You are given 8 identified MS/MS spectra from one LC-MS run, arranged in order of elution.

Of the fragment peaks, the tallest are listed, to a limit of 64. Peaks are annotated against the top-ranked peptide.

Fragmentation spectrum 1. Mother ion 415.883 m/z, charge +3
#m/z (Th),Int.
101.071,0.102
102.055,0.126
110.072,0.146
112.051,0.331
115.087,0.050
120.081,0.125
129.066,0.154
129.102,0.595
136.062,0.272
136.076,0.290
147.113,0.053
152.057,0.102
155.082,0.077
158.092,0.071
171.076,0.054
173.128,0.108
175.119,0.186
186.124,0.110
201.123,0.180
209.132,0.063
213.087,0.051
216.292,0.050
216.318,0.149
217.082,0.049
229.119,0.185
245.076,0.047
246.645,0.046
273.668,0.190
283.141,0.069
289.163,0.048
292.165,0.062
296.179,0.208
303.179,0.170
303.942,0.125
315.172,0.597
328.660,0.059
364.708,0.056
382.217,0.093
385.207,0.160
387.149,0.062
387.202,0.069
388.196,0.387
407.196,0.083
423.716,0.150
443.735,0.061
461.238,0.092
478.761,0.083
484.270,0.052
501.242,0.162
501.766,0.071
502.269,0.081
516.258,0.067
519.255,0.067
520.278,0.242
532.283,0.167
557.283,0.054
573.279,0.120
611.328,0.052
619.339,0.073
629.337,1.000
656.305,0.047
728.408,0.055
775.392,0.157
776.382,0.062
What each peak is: 175.119 (y1); 387.202 (y3); 775.392 (y7); 388.196 (y7++); 423.716 (y8++); 129.066 (b2); 158.092 (y1-NH3); 101.071 (a2); 110.072 (H immonium)
Rank 1: AGASLAPGPHPDR
P(correct): 0.90
Mods: none | Source protein: MAP7 domain-containing protein 1 (Map7d1, A2AJI0) | Organism: Mus musculus | Measured neutral mass: 1244.627 Da
Another precursor seems to contribute: YKDLVPDNRK [z=3] - 147.113 (y1); 292.165 (b2); 407.196 (b3); 520.278 (b4); 532.283 (y4); 629.337 (y5); 728.408 (y6)

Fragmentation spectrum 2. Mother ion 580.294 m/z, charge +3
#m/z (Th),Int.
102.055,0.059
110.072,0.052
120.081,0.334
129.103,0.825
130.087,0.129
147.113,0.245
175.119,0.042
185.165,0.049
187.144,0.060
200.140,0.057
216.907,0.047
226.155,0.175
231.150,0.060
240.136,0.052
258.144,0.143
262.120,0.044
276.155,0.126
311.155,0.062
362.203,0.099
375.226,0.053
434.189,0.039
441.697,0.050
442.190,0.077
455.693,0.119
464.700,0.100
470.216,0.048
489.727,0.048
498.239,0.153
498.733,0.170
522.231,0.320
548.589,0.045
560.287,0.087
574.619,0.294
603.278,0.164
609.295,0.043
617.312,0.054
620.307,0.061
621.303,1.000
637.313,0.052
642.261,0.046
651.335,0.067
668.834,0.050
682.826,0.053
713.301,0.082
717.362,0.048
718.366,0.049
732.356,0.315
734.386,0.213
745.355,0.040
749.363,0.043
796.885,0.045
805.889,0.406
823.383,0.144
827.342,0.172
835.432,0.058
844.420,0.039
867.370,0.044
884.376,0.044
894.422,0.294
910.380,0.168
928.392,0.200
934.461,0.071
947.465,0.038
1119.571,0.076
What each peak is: 147.113 (y1); 276.155 (y2); 375.226 (y3); 651.335 (y5); 823.383 (y7); 894.422 (y8); 1119.571 (y10); 560.287 (y10++); 617.312 (y11++); 805.889 (y14++); 620.307 (b5); 717.362 (b6); 609.295 (b11++); 682.826 (b12++); 732.356 (b13++); 796.885 (b14++); 129.103 (y1-H2O); 130.087 (y1-NH3); 258.144 (y2-H2O); 603.278 (b5-NH3); 574.619 (prec-NH3+++); 102.055 (E immonium); 120.081 (F immonium)
Rank 1: KFTENPKAGDEFVEK
P(correct): 0.99
Mods: none | Source protein: Hydroxyacyl-coenzyme A dehydrogenase, mitochondrial (Hadh, Q61425) | Organism: Mus musculus | Measured neutral mass: 1737.860 Da

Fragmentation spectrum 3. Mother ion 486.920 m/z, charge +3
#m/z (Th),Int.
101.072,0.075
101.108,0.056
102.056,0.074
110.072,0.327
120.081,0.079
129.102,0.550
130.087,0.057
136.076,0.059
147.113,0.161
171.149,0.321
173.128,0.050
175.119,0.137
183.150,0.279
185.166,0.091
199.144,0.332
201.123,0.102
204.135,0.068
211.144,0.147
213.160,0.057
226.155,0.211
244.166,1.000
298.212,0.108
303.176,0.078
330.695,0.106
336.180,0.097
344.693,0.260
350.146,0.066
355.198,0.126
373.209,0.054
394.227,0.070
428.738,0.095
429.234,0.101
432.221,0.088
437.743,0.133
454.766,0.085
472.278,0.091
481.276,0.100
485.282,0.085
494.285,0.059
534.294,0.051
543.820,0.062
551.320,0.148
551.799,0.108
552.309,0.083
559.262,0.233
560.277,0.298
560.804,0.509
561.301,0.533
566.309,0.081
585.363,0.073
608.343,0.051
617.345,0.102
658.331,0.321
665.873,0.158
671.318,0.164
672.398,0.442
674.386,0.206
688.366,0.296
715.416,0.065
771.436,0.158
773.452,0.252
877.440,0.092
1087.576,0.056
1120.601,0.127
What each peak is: 175.119 (y1); 303.176 (y2); 432.221 (y3); 560.277 (y4); 559.262 (b4); 658.331 (b5); 671.318 (y5-NH3); 101.072 (Q immonium); 102.056 (E immonium)
Rank 1: SRWEVLQQEQR
P(correct): 0.90
Mods: none | Source protein: RAB6-interacting golgin (Gorab, Q8BRM2) | Organism: Mus musculus | Measured neutral mass: 1457.738 Da
Another precursor seems to contribute: KPLPDHVSIVEPK [z=3] - 147.113 (y1); 226.155 (b2); 244.166 (y2); 373.209 (y3); 472.278 (y4); 551.320 (b5); 585.363 (y5); 672.398 (y6); 1120.601 (y10)

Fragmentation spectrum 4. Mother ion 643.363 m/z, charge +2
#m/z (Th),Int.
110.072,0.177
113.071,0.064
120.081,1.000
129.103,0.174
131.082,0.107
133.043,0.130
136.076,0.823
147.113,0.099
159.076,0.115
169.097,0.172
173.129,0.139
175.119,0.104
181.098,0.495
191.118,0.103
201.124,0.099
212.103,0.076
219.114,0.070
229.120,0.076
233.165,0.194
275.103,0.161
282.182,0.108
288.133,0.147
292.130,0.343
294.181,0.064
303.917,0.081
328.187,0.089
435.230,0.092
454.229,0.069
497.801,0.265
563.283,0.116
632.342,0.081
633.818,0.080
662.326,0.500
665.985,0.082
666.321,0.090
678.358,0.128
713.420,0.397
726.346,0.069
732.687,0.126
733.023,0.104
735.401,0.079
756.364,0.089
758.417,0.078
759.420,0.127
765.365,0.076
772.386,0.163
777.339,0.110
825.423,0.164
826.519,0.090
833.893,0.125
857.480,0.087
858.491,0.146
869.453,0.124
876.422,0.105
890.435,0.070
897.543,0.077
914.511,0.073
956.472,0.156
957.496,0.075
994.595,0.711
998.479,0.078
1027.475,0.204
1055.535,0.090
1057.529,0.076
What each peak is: 147.113 (y1); 713.420 (y6); 897.543 (y8); 994.595 (y9); 497.801 (y9++); 292.130 (b2); 129.103 (y1-H2O); 275.103 (b2-NH3); 282.182 (PAL internal); 454.229 (LPEN internal); 136.076 (Y immonium)
Rank 1: YQPALPENILK
P(correct): 0.99
Mods: none | Source protein: Glycoprotein-N-acetylgalactosamine 3-beta-galactosyltransferase 1 (C1galt1, Q9JJ06) | Organism: Mus musculus | Measured neutral mass: 1284.711 Da
Another precursor seems to contribute: QTVMFSATFPR [z=2] - 175.119 (y1); 678.358 (y6); 765.365 (b7); 825.423 (y7); 956.472 (y8); 1055.535 (y9)

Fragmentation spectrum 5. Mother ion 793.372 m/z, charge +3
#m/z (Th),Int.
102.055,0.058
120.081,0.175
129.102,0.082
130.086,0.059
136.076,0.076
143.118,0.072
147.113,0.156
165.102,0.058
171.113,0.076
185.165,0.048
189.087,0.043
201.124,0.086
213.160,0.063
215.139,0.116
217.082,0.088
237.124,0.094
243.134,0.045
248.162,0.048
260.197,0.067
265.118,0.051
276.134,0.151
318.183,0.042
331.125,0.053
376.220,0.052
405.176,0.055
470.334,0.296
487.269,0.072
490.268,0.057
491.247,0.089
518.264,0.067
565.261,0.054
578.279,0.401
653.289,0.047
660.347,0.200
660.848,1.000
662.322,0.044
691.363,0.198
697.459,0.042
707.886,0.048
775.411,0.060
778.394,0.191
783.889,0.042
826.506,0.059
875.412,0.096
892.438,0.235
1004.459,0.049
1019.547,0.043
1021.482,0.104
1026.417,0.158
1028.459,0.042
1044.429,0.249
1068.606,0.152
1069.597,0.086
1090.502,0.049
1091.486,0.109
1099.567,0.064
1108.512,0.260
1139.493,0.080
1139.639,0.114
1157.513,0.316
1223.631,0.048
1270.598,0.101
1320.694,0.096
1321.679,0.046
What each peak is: 147.113 (y1); 248.162 (y2); 376.220 (y3); 491.247 (y4); 578.279 (y5); 691.363 (y6); 778.394 (y7); 892.438 (y8); 1021.482 (y9); 1108.512 (y10); 243.134 (b2); 653.289 (b6); 1044.429 (b9); 1157.513 (b10); 1270.598 (b11); 129.102 (y1-H2O); 130.086 (y1-NH3); 237.124 (y4-H2O++); 875.412 (y8-NH3); 1004.459 (y9-NH3); 1090.502 (y10-H2O); 1091.486 (y10-NH3); 1026.417 (b9-H2O); 1139.493 (b10-H2O); 102.055 (a1); 215.139 (a2); 189.087 (TD-CO internal); 201.124 (LS internal); 217.082 (TD internal); 331.125 (SEN internal); 120.081 (F immonium)
Rank 1: ELTDGHFEDILSENSISDQTK
P(correct): 0.99
Mods: none | Source protein: Serpin B5 (Serpinb5, P70124) | Organism: Mus musculus | Measured neutral mass: 2377.094 Da

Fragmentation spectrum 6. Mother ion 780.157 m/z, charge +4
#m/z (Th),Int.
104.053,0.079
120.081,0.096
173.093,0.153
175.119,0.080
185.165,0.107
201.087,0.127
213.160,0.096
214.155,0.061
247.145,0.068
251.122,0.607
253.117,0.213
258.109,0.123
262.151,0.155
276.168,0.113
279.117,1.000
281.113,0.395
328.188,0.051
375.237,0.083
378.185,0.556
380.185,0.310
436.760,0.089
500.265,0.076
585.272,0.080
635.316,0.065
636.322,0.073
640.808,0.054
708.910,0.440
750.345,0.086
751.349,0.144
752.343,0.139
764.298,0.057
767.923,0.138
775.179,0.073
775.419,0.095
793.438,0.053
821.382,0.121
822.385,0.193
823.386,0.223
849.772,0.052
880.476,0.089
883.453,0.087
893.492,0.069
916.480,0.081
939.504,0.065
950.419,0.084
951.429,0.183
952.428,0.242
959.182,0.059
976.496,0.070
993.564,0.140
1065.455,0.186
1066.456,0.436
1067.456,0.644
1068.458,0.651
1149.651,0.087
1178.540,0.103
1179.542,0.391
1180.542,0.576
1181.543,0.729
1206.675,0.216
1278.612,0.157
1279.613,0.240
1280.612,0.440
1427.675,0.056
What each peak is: 175.119 (y1); 276.168 (y2); 585.272 (y5); 939.504 (y8); 767.923 (y14++); 916.480 (y25+++); 201.087 (b2); 258.109 (b3); 793.438 (y7-H2O); 173.093 (a2)
Rank 1: AEGLGNYSVHLVEVDPQGLSLQLLGHDTR
P(correct): 0.90
Mods: none | Source protein: L-fucose kinase (Fcsk, Q7TMC8) | Organism: Mus musculus | Measured neutral mass: 3116.599 Da
Another precursor seems to contribute: GSPLGGVITNYLLEK [z=2] - 880.476 (y7); 993.564 (y8); 1149.651 (y10); 1206.675 (y11)

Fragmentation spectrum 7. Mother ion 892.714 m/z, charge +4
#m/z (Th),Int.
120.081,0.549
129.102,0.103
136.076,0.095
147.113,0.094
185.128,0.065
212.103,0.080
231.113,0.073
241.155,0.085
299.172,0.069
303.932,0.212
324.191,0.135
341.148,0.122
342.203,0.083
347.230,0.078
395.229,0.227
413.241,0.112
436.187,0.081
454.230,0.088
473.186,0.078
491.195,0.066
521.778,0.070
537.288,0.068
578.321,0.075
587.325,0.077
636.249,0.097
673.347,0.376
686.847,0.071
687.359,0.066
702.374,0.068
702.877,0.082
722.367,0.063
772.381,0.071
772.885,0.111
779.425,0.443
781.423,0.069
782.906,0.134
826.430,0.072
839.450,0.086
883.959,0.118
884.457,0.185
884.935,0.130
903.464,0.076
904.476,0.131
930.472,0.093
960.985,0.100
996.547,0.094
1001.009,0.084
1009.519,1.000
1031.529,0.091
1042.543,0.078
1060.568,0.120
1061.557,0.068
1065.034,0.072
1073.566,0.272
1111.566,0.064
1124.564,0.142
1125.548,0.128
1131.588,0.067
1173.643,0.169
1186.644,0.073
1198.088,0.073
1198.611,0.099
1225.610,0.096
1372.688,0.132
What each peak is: 147.113 (y1); 436.187 (y3); 1073.566 (y9); 537.288 (y9++); 1186.644 (y10); 782.906 (y13++); 839.450 (y14++); 960.985 (y16++); 1009.519 (y17++); 673.347 (y17+++); 1124.564 (y19++); 1198.088 (y20++); 930.472 (y24+++); 185.128 (b2); 299.172 (b3); 779.425 (b7); 1060.568 (b10); 1173.643 (b11); 587.325 (b11++); 129.102 (y1-H2O); 1001.009 (y17-NH3++); 1065.034 (y18-H2O++); 395.229 (b4-NH3); 1042.543 (b10-H2O); 521.778 (b10-H2O++); 578.321 (b11-H2O++); 702.374 (b13-H2O++); 702.877 (b13-NH3++); 212.103 (PN internal); 341.148 (EPN internal); 454.230 (PNEI internal); 120.081 (F immonium); 136.076 (Y immonium)
Rank 1: IANLMHVPPSLFTEPNEISQYLPIKEAVC[Carbamidomethyl]EK
P(correct): 0.90
Mods: carbamidomethylation on C29 | Source protein: TIP41-like protein (Tiprl, Q8BH58) | Organism: Mus musculus | Measured neutral mass: 3566.827 Da

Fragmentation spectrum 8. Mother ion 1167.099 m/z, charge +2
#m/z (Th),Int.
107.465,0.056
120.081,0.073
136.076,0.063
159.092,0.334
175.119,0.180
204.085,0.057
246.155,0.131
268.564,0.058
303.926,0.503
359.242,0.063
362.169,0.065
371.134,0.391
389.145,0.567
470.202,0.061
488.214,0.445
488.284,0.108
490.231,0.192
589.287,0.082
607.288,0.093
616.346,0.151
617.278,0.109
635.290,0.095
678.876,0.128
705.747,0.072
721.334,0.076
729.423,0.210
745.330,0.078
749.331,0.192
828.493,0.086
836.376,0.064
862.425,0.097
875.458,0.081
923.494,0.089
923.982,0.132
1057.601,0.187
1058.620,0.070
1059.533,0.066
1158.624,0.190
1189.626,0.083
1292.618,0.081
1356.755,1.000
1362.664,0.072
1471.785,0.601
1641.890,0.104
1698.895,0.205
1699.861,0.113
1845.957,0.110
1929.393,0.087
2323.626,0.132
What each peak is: 175.119 (y1); 246.155 (y2); 359.242 (y3); 488.284 (y4); 616.346 (y5); 729.423 (y6); 828.493 (y7); 1057.601 (y10); 1356.755 (y13); 678.876 (y13++); 1471.785 (y14); 1641.890 (y16); 1698.895 (y17); 1845.957 (y18); 923.494 (y18++); 389.145 (b3); 488.214 (b4); 635.290 (b5); 749.331 (b7); 862.425 (b8); 371.134 (b3-H2O); 470.202 (b4-H2O); 617.278 (b5-H2O); 1699.861 (b17-H2O); 607.288 (a5); 721.334 (a7); 120.081 (F immonium); 159.092 (W immonium)
Rank 1: DSWVFGGIDPTTGTAVLQEIAR
P(correct): 0.99
Mods: none | Source protein: N-acetylated-alpha-linked acidic dipeptidase 2 (Naalad2, Q9CZR2) | Organism: Mus musculus | Measured neutral mass: 2332.183 Da

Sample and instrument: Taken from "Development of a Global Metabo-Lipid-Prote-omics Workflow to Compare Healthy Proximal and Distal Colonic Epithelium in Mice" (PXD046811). Species of origin: Mus musculus. The sample: genotype: wild type; health: healthy. Proteins were digested with trypsin. Instrument: Q Exactive HF-X; fragmentation: HCD.